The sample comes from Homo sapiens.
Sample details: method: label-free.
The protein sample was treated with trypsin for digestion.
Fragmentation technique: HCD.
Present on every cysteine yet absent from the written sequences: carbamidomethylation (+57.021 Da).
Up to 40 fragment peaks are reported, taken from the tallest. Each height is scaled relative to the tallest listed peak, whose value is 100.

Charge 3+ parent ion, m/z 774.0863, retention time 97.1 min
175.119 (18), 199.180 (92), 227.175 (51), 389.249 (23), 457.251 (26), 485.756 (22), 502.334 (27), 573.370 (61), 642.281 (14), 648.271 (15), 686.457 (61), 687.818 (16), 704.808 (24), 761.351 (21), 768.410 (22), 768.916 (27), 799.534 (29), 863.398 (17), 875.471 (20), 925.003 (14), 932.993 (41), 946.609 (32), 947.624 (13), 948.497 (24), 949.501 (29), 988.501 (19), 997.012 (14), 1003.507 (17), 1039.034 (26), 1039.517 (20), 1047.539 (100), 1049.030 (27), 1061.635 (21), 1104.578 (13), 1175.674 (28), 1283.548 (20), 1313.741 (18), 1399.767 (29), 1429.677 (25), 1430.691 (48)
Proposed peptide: LLTQDNVHSHNDFLLAILTR
Confidence: near certain, 99%
Monoisotopic mass: 2319.2335 Da
Bond coverage: 15 of 19
Protein match: Transcriptional adapter 1 (TADA1, Q96BN2)
Neutral mass: 2319.237 Da
Stretches of unproven order: N6-V7, S9-H10, L18-T19
Peak assignments:
175.119 18 y1
199.180 92 a2
227.175 51 b2
389.249 23 y3
457.251 26 ?
485.756 22 ?
502.334 27 y4
573.370 61 y5
642.281 14 ?
648.271 15 ?
686.457 61 y6
687.818 16 b12++
704.808 24 ?
761.351 21 b13++
768.410 22 parent-NH3+++
768.916 27 y13++
799.534 29 y7
863.398 17 ?
875.471 20 y15++
925.003 14 ?
932.993 41 y16++
946.609 32 y8
947.624 13 ?
948.497 24 ?
949.501 29 ?
988.501 19 y17-NH3++
997.012 14 y17++
1003.507 17 ?
1039.034 26 y18-NH3++
1039.517 20 ?
1047.539 100 y18++
1049.030 27 ?
1061.635 21 y9
1104.578 13 ?
1175.674 28 y10
1283.548 20 ?
1313.741 18 ?
1399.767 29 y12
1429.677 25 ?
1430.691 48 ?